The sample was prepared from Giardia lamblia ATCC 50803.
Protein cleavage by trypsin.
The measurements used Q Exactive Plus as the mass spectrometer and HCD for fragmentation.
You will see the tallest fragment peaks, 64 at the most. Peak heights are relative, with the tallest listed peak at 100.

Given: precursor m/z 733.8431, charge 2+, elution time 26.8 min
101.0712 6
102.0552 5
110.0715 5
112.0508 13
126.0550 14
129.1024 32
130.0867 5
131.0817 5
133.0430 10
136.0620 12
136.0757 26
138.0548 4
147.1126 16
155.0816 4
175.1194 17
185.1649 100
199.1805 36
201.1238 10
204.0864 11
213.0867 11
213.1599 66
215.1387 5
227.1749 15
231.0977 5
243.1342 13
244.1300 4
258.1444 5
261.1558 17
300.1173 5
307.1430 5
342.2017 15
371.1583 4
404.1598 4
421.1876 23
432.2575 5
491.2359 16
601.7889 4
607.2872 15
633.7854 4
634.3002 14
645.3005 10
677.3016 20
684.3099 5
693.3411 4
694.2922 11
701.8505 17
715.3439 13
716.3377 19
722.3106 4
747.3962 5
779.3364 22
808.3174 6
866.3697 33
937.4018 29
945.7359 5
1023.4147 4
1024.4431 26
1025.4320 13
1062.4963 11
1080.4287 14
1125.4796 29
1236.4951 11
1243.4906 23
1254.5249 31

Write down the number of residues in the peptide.
14 amino acid residues.

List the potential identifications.
VIETSASGDSVC[+57.0215]NK [99%]

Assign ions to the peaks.
E immonium 102.06
y1-H2O 129.10
y1-NH3 130.09
C(cam) immonium 133.04
y1 147.11
a2 185.16
int. ET-H2O 213.09
b2 213.16
int. IE-CO 215.14
int. ET 231.10
int. IE 243.13
y2-NH3 244.13
y2 261.16
b3 342.20
y3-NH3 404.16
y3 421.19
y5 607.29
y13(2+) 684.31
y6 722.31
y7 779.34
y8 866.37
y9 937.40
y10 1024.44
y11 1125.48
y12 1254.52

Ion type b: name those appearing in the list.
b2 and b3.